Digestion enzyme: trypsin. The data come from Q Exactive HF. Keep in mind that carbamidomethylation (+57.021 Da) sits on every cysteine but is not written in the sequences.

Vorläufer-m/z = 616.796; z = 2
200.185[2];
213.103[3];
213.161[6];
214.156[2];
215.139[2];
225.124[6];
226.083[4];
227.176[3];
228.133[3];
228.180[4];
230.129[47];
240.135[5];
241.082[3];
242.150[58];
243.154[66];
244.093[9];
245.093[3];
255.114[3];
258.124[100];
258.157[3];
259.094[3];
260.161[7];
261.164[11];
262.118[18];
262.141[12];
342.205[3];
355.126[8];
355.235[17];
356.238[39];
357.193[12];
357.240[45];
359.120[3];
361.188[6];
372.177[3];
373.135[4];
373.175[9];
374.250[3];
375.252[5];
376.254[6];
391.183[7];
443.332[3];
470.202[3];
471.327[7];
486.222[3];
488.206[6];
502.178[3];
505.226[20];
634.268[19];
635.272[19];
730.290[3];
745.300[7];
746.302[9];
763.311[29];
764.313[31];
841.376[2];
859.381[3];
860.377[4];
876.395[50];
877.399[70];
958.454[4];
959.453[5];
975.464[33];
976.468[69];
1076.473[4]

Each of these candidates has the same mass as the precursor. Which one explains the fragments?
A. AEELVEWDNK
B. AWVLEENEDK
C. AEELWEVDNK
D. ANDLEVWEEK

Result: B, AWVLEENEDK.

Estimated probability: 99%
Fragment ions: {"b2": 258.124, "y7": 876.395, "a2": 230.129, "y8": 975.464, "y6": 763.311, "y4": 505.226, "y5": 634.268, "b3": 357.193, "y2": 262.141, "y3-H2O": 373.175, "internal-EEN-H2O": 355.126, "y3": 391.183, "y6-H2O": 745.300, "internal-EEN": 373.135, "internal-NED": 359.120, "internal-EENE": 502.178, "internal-LEEN": 486.222, "internal-LEE": 372.177, "internal-VLE": 342.205}